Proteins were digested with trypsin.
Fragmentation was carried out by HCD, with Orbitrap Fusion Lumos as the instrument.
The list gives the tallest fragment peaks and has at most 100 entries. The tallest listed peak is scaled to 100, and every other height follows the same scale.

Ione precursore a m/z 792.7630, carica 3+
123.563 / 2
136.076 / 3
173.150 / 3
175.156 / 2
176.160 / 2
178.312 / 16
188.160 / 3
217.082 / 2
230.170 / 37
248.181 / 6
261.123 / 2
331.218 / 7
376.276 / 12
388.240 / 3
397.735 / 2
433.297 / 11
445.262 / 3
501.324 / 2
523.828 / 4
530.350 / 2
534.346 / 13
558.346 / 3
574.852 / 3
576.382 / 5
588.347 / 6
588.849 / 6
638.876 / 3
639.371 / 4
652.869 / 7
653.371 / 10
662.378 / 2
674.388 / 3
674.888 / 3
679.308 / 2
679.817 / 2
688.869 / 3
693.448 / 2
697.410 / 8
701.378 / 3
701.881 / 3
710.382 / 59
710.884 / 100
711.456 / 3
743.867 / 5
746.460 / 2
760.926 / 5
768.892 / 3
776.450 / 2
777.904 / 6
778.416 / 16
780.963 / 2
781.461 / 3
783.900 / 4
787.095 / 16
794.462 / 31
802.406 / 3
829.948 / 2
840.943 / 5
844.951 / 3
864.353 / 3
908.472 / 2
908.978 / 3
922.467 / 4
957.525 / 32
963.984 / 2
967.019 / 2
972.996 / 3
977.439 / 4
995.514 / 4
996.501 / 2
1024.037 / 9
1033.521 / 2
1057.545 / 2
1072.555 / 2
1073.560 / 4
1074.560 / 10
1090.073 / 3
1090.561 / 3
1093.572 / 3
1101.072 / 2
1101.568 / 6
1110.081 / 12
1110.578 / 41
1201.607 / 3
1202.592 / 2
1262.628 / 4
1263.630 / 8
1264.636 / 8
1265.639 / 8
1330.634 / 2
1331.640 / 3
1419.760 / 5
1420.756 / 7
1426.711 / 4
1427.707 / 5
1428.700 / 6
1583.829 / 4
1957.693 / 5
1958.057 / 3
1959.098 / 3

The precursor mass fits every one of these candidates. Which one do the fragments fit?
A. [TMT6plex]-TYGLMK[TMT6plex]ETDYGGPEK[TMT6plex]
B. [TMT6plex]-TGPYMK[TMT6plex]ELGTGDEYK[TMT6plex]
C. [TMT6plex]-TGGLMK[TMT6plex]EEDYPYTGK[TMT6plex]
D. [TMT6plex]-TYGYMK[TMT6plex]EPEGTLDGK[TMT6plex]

C, [TMT6plex]-TGGLMK[TMT6plex]EEDYPYTGK[TMT6plex].

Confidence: 0.99
Fragment matches: 376.28 [y1], 433.30 [y2], 534.35 [y3], 697.41 [y4], 794.46 [y5], 397.74 [y5++], 957.53 [y6], 1072.56 [y7], 1330.63 [y9], 331.22 [b1], 388.24 [b2], 445.26 [b3], 558.35 [b4], 523.83 [b6++], 588.35 [b7++], 652.87 [b8++], 1419.76 [b9], 710.38 [b9++], 776.45 [y5-H2O], 701.38 [b9-H2O++], 963.98 [b13-NH3++], 530.35 [a4], 787.10 [prec-NH3+++], 136.08 [imm(Y)], 230.17 [tag ion], 588.85 [b7++ isotope], 653.37 [b8++ isotope], 701.88 [b9-H2O++ isotope], 710.88 [b9++ isotope], 1331.64 [y9 isotope], 1420.76 [b9 isotope]